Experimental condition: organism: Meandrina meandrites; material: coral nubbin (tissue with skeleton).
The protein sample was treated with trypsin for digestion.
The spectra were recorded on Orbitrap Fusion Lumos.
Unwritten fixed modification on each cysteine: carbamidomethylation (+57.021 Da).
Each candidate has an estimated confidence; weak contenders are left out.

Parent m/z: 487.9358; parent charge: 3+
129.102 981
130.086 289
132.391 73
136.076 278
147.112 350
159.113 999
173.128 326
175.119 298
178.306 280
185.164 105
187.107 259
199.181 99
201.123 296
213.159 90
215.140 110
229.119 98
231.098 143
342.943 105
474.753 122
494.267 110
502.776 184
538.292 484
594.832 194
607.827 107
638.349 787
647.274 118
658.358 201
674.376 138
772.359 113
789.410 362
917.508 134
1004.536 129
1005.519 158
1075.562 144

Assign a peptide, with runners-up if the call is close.
SVSLASKDEEKLR, probability 99%

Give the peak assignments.
y1 175.119
y5 674.376
y6 789.410
y7 917.508
y8 1004.536
y8++ 502.776
y9 1075.562
y9++ 538.292
y10++ 594.832
y11++ 638.349
b2 187.107
y8-NH3++ 494.267
a2 159.113
internal SL-CO 173.128
internal SL 201.123

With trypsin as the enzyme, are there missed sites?
2, located after K7 and K11.

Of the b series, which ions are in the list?
b2.